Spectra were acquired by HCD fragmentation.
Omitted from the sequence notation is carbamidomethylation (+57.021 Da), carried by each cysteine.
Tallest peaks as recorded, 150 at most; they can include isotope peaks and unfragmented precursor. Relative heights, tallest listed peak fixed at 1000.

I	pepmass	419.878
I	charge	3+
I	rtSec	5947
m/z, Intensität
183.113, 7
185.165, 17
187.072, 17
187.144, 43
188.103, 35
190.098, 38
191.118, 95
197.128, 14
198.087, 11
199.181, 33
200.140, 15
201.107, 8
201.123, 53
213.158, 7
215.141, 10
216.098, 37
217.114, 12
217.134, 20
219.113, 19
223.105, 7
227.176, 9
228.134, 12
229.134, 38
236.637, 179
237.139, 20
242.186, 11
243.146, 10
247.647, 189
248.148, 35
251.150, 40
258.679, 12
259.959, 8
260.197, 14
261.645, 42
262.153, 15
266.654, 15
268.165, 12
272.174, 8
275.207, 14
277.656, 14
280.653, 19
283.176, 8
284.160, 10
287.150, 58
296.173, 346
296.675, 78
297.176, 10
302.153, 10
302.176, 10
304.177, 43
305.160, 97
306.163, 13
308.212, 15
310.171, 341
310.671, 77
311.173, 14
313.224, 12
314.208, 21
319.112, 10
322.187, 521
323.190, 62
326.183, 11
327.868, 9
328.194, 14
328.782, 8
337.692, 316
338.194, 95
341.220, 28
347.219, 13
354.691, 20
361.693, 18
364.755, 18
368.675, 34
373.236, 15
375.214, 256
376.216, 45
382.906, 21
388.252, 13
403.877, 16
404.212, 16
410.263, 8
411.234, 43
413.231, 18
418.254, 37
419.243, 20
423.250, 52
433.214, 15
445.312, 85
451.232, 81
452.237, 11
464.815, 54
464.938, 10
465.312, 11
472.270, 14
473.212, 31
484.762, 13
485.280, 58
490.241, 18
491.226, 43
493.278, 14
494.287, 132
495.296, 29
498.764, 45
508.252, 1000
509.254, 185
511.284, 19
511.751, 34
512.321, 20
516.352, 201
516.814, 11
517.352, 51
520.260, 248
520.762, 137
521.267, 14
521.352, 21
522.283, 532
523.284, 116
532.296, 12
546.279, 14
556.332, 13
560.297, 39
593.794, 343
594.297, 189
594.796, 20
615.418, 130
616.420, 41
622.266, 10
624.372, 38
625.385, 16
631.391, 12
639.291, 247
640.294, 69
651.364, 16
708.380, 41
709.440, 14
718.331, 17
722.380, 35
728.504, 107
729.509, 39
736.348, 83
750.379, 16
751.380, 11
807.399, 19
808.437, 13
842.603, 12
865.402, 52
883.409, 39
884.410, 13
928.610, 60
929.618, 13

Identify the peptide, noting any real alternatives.
AFRFPMGEFR - very strong

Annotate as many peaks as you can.
508.25 -> y4+; 522.28 -> b4+; 322.19 -> y2+; 593.79 -> y9++; 310.17 -> b5++; 375.21 -> b3+; 520.26 -> y8++; 639.29 -> y5+; 594.30 -> y9++ 13C; 509.25 -> y4+ 13C; 520.76 -> y8++ 13C; 494.29 -> a4+; 523.28 -> b4+ 13C; 305.16 -> y2-NH3+; 191.12 -> a2+; 736.35 -> y6+; 451.23 -> y3+; 310.67 -> b5++ 13C; 640.29 -> y5+ 13C; 323.19 -> y2+ 13C; 865.40 -> y7-H2O+; 376.22 -> b3+ 13C; 491.23 -> y4-NH3+; 304.18 -> y2-H2O+; 261.65 -> b4++; 883.41 -> y7+; 722.38 -> a6+; 511.75 -> y8-NH3++; 368.68 -> y6++; 594.80 -> y9++ 13C2; 807.40 -> b7+; 219.11 -> b2+; 490.24 -> y4-H2O+; 718.33 -> y6-H2O+; 187.07 -> int GE; 750.38 -> b6+; 433.21 -> y3-H2O+; 521.27 -> y8++ 13C2; 311.17 -> b5++ 13C2; 884.41 -> y7+ 13C; 347.22 -> a3+; 306.16 -> y2-NH3+ 13C; 217.11 -> y3-H2O++; 452.24 -> y3+ 13C; 751.38 -> b6+ 13C; 622.27 -> y5-NH3+

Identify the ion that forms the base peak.
For m/z 508.252, the assignment is y4+: the last 4 residues (GEFR), charge 1+.

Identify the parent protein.
Zinc finger CCCH domain-containing protein 7B (ZC3H7B, Q9UGR2), residues 881 to 890.

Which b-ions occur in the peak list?
b2, b3, b4, b5, b6 and b7.

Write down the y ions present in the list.
y2, y3, y4, y5, y6, y7, y8 and y9.